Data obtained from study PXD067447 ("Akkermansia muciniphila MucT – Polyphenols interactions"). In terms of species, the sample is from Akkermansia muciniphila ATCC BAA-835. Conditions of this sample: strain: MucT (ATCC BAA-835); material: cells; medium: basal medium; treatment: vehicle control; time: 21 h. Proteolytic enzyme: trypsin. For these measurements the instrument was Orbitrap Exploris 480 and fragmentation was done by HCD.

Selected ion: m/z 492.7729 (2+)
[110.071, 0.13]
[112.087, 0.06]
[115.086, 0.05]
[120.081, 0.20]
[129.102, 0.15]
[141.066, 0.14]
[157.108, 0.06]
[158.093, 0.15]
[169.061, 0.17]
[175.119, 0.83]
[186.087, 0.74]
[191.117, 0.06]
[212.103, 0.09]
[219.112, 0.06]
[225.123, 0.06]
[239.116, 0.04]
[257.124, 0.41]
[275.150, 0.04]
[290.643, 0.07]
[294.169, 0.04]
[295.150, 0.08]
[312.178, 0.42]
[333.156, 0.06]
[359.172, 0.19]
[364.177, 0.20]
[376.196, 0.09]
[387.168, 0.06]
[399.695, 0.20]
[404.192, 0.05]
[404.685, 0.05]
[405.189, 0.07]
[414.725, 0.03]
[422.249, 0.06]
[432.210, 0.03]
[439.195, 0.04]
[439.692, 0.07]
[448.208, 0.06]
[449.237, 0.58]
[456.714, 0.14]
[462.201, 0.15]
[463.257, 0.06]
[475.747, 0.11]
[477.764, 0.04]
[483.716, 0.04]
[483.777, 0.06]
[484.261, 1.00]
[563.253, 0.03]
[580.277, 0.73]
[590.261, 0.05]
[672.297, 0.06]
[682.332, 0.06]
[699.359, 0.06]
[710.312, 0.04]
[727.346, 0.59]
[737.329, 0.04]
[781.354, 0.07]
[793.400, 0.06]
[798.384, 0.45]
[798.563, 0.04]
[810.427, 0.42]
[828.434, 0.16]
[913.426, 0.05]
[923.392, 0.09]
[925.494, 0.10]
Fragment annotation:
- parent-17^2+, 484.261
- y1, 175.119
- b6, 810.427
- imm F, 120.081
- y6, 828.434
- y1-17, 158.093
- imm R-17, 112.087
- b5, 682.332
- b6-17, 793.400
- y1-18, 157.108
- b5-17^2+, 333.156
- int. YQF, 439.195
- y6^2+, 414.725
Peptide call: RYQFSKR - moderate
Neutral mass: 983.531 Da
Probably co-isolated: ANAFMHHR (2+), giving b2 186.087, b3 257.124, y2 312.178, b4 404.192, y3 449.237, y4 580.277, b6 672.297, y5 727.346, y6 798.384